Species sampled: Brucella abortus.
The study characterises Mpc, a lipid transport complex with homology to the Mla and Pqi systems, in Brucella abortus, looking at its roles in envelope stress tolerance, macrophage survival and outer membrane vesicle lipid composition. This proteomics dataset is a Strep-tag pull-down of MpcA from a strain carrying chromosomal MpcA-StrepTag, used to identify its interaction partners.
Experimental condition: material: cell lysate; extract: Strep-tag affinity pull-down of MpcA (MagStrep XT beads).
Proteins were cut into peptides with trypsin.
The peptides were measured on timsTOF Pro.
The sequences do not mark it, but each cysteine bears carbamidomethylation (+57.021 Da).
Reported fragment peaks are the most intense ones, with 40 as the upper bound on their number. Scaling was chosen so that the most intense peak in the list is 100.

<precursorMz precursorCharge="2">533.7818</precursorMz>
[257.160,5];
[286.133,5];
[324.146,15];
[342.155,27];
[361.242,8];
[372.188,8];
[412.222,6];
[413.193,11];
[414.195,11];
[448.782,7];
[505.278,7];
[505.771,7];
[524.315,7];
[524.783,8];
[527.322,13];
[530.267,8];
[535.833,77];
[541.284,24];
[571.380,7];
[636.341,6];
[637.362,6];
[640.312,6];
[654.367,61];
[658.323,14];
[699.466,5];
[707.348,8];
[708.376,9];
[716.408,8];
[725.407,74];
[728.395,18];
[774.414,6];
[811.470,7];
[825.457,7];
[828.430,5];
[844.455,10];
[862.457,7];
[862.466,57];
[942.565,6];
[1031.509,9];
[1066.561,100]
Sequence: GFHAIQTHR (confidence 0.99)
Precursor mass error: +2.1 ppm; Share of listed intensity explained: 56%; Source protein: Serine acetyltransferase (cysE, Q57CN1); Position in protein: 119-127; Order not fixed by the main ion series: G1-F2, Q6-R9
Matched peaks: y4 = 541.284 | y5 +I = 654.367 | y6 +A = 725.407 | y7 +H = 862.466 | b3 +GFH = 342.155 | b4 +A = 413.193 | y6-NH3 = 708.376 | y7-H2O = 844.455 | b3-H2O = 324.146 | parent = 1066.561